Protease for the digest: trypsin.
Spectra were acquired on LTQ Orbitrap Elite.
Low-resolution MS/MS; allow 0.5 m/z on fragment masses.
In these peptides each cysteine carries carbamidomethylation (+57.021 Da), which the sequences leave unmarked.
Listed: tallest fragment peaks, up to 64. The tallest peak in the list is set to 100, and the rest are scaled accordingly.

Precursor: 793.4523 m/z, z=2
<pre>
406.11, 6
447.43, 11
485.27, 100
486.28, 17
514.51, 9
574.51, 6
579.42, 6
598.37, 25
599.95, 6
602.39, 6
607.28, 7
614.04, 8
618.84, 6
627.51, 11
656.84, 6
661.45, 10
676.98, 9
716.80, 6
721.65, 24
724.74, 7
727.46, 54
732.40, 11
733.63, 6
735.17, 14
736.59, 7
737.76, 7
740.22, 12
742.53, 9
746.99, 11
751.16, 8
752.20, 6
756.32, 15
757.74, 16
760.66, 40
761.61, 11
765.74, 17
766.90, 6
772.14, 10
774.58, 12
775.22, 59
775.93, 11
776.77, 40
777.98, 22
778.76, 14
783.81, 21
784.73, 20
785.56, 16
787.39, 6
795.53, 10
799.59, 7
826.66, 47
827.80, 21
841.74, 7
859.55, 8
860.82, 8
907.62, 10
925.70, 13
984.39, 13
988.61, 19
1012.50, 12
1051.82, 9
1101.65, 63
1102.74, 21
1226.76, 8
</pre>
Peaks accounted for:
485.27 y(4)
486.28 y(4) M+1
574.51 b(5)
598.37 y(5)
614.04 y(11)++
661.45 b(6)
727.46 y(6)
742.53 b(7)-H2O
760.66 b(7)
761.61 b(7) M+1
826.66 y(7)
827.80 y(7) M+1
859.55 b(8)
907.62 y(8)-H2O
925.70 y(8)
988.61 b(9)
1012.50 y(9)
1101.65 b(10)
1102.74 b(10) M+1
1226.76 y(11)
Sequence: FVIVDSVVELPNVR 0.99
Modified residues: none
Formula: C73H120N18O21
Error: +1.6 ppm
Intensity explained: 48%
Bond coverage: 7 of 13